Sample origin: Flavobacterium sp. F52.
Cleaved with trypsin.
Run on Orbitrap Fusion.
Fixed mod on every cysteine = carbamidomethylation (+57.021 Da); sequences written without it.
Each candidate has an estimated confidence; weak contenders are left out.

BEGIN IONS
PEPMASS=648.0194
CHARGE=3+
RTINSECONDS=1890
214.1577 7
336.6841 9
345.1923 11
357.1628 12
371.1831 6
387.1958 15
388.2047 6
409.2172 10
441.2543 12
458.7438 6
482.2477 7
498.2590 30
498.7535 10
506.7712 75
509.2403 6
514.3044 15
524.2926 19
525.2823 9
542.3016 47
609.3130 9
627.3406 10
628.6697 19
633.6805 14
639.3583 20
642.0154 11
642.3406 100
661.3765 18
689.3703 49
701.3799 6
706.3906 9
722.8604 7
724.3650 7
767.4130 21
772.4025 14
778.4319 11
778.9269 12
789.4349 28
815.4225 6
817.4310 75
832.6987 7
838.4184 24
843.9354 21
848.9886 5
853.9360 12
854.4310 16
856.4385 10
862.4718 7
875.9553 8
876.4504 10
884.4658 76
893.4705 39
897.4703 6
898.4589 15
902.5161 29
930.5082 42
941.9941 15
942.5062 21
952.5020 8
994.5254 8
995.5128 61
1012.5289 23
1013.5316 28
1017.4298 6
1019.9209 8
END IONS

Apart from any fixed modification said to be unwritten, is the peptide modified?
The answer is no.

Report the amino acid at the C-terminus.
Arginine (R)

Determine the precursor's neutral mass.
It is 1941.036 Da, since (m/z − 1.00728) × 3 gives that value.

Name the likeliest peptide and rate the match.
RVGGATFQIPMQIRPDR
Conf.: 99%

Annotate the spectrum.
345.1923 = b7 2+, 387.1958 = y3, 409.2172 = b8 2+, 441.2543 = b5, 498.2590 = y8-NH3 2+, 506.7712 = y8 2+, 514.3044 = a6, 524.2926 = b6-H2O, 525.2823 = y4-H2O, 542.3016 = b6, 627.3406 = y10 2+, 639.3583 = y5-NH3, 642.0154 = precursor-H2O 3+, 642.3406 = precursor-NH3 3+, 661.3765 = a7, 689.3703 = b7, 767.4130 = y6-NH3, 778.4319 = b14 2+, 778.9269 = b14 2+ iso1, 789.4349 = a8, 815.4225 = y14 2+, 817.4310 = b8, 843.9354 = y15 2+, 875.9553 = b16-NH3 2+, 876.4504 = b16-NH3 2+ iso1, 884.4658 = b16 2+, 893.4705 = y16 2+, 897.4703 = y7-H2O, 898.4589 = y7-NH3, 902.5161 = a9, 930.5082 = b9, 994.5254 = y8-H2O, 995.5128 = y8-NH3, 1012.5289 = y8, 1013.5316 = y8 iso1

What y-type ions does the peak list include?
y3, y8, y10, y14, y15 and y16.